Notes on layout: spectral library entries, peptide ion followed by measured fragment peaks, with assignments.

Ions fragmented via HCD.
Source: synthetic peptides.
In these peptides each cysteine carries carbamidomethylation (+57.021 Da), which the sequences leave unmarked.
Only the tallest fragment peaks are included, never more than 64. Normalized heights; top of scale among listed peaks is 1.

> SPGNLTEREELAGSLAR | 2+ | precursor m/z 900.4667
(891.959,1.00) (precursor-NH3++), (891.459,0.51) (precursor-H2O++), (175.119,0.35) (y1), (885.462,0.32),
(868.928,0.23), (808.424,0.23) (y15++), (883.444,0.14), (878.949,0.14),
(551.300,0.13) (y10++), (882.954,0.12), (687.418,0.11) (y7), (1113.504,0.11) (b10),
(1029.527,0.11), (878.442,0.10), (866.440,0.10), (395.138,0.09),
(232.074,0.08), (595.308,0.08), (816.454,0.08) (y8), (1314.662,0.08) (y12-NH3),
(1626.823,0.08) (b16 M+1), (945.505,0.07) (y9), (356.155,0.07) (b4), (882.446,0.07),
(574.334,0.07) (y6), (1598.827,0.07) (y15-NH3), (876.955,0.07), (503.292,0.07) (y5),
(1625.810,0.06) (b16), (848.429,0.06) (y16-NH3++), (694.374,0.06), (876.450,0.06),
(478.227,0.06), (129.102,0.05), (874.430,0.05), (204.079,0.05),
(870.446,0.05), (136.075,0.05), (1213.616,0.05) (y11-NH3), (1597.804,0.05) (y15-H2O),
(269.124,0.05) (internal-PGN), (723.383,0.04), (158.092,0.04) (y1-NH3), (927.484,0.04) (y9-H2O),
(981.466,0.04), (1297.665,0.04), (855.436,0.04) (b8), (157.096,0.04) (a2),
(721.850,0.04), (469.242,0.04) (b5), (860.413,0.04), (229.130,0.04) (y2-NH3),
(1095.543,0.04), (779.915,0.03) (y14++), (1085.553,0.03), (1643.833,0.03),
(441.251,0.03), (771.402,0.03) (y14-NH3++), (244.165,0.03), (699.338,0.03) (b7),
(985.474,0.03), (712.342,0.03) (b14-H2O++), (213.086,0.03), (1226.612,0.03) (b11)
Estimated confidence: 99%

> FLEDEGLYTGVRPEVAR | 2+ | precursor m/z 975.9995
(723.889,1.00) (y13++), (659.368,0.38) (y12++), (967.510,0.30), (175.119,0.22) (y1),
(781.404,0.21) (y14++), (571.321,0.17) (y5), (967.000,0.16) (precursor-H2O++), (233.165,0.13) (a2),
(1130.597,0.13) (y10-NH3), (345.225,0.11) (y3), (866.482,0.10) (y8-NH3), (261.160,0.10) (b2),
(953.987,0.09), (1300.703,0.08) (y12-NH3), (714.886,0.07) (y13-H2O++), (1380.672,0.06) (b12),
(1312.633,0.06), (1776.894,0.06) (b16), (213.087,0.06), (1606.774,0.06) (b14),
(120.081,0.06) (imm(F)), (958.481,0.06), (710.398,0.05) (y6-NH3), (845.919,0.05) (y15++),
(688.818,0.05), (656.815,0.05), (1748.910,0.04), (574.320,0.04) (y10++),
(968.546,0.04), (902.471,0.04) (y16++), (715.379,0.04) (y13-NH3++), (326.171,0.04) (internal-PEV),
(1544.759,0.04), (846.431,0.04), (505.230,0.03) (b4), (630.859,0.03) (y11++),
(691.297,0.03) (b6), (1377.618,0.03), (851.399,0.03), (1673.806,0.03) (y15-NH3),
(1376.630,0.03), (856.385,0.03), (1019.451,0.03), (1794.870,0.03),
(719.339,0.03), (1243.705,0.03), (246.157,0.03) (y2), (390.203,0.03) (b3),
(819.900,0.03), (1429.744,0.03) (y13-NH3), (249.124,0.03), (984.539,0.03),
(492.785,0.02) (y9++), (819.398,0.02), (883.515,0.02) (y8), (442.260,0.02) (y8++),
(804.378,0.02) (b7), (772.400,0.02) (y14-H2O++), (727.421,0.02) (y6), (1749.875,0.02),
(776.383,0.02) (a7), (728.882,0.02), (554.294,0.02) (y5-NH3), (713.362,0.02)
Estimated confidence: 99%